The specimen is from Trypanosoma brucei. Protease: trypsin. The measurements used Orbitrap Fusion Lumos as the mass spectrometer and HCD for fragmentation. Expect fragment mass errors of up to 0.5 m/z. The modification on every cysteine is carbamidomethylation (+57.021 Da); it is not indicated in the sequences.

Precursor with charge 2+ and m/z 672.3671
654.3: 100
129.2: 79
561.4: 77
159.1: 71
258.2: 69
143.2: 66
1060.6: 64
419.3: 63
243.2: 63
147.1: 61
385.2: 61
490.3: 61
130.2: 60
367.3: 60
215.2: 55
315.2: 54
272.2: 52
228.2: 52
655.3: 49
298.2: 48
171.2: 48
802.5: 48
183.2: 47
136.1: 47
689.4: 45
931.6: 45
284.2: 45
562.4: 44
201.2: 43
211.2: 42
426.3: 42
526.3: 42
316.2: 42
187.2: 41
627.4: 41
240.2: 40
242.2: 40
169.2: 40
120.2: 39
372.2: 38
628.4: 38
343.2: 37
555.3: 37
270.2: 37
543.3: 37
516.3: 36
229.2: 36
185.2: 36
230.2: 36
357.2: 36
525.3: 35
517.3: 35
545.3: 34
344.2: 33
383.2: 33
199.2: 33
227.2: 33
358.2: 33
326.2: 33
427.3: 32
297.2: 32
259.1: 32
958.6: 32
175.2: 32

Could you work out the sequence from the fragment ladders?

The precursor is at m/z 672.3671, its charge is 2+, and its neutral mass is 1342.720 Da.

The y-ion series, read from the C-terminus, with a start of 19.018 (water plus a proton):
y1 147.1: +128.1 = K/Q
y(n) 419.3: +272.2 = a gap, left open
y(n) 490.3: +71.0 = A
y(n) 561.4: +71.1 = A
y(n) 689.4: +128.0 = K/Q
y(n) 802.5: +113.1 = L/I
y(n) 931.6: +129.1 = E
y(n) 1060.6: +129.0 = E
Step from the last y ion to MH+: 283.1 = a gap that may be P + W (this step gives no order)

b series (read from the N-terminus; start 1.007, a proton):
b2 171.2: +170.2 = a gap that may be A + V, or G + L/I (this step gives no order)
b3 284.2: +113.0 = L/I

Combined: <gap 170.2>LEEL(K/Q)AA<gap 272.2>(K/Q). These steps give only the mass of each gap. Any L could be I.

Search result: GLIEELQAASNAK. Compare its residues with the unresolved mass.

170.2 = GL (calculated 170.106)
272.2 = SNA (calculated 272.112)
Total: 1342.709 Da calculated, 1342.720 Da from the precursor.

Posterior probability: 0.99
Fragment matches: 561.4 (y6), 143.2 (a2), 1060.6 (y10), 419.3 (y4), 147.1 (y1), 490.3 (y5), 171.2 (b2), 802.5 (y8), 689.4 (y7), 931.6 (y9), 284.2 (b3)